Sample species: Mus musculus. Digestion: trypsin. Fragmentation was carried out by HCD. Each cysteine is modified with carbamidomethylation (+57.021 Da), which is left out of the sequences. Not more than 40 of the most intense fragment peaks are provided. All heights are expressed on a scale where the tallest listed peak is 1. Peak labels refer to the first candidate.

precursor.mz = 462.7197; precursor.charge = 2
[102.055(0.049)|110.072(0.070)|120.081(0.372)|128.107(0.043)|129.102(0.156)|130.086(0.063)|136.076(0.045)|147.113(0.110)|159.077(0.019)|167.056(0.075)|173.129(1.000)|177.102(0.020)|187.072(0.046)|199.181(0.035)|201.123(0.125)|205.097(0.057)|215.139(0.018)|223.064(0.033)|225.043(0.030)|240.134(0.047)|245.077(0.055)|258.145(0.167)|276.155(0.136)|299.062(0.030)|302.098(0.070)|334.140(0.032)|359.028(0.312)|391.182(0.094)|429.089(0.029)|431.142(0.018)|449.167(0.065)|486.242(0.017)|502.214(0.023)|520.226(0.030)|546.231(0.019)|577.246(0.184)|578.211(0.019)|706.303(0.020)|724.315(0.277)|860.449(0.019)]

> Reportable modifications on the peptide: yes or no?
No, nothing to report.

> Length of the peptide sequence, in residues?
A total of 8 residues.

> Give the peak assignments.
y1 +K 147.113, y2 +E 276.155, y3 +D 391.182, y4 +E 520.226, y5 +G 577.246, y6 +F 724.315, b2 +SL 201.123, y1-H2O 129.102, y1-NH3 130.086, y2-H2O 258.145, y4-H2O 502.214, y6-H2O 706.303, a2 173.129, int(GE-CO) 159.077, int(FG-CO) 177.102, int(GE) 187.072, int(FG) 205.097, int(ED) 245.077, int(GED) 302.098, int(FGE) 334.140, int(GEDE) 431.142, int(FGED) 449.167, immonium E 102.055, immonium F 120.081

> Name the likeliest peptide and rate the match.
SLFGEDEK
ID confidence: very strong, 99%
Alternative assignments: none in contention

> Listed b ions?
b2.

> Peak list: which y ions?
y1, y2, y3, y4, y5 and y6.

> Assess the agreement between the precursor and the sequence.
Theory gives m/z 462.7191; the error is then +1.3 ppm.